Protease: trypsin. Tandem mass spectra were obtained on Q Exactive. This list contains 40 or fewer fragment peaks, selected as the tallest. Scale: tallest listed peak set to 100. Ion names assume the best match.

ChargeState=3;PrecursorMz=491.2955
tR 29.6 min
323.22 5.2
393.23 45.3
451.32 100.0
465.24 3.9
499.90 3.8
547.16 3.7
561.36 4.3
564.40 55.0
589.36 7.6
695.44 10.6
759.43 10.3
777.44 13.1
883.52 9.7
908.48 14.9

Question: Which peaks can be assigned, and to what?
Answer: 451.32 y1, 564.40 y2, 695.44 y3, 759.43 b4-H2O, 777.44 b4, 908.48 b5

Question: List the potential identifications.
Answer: {"[TMTpro]-ETIEMLK[TMTpro]": "probable"}

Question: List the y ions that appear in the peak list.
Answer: y1, y2 and y3.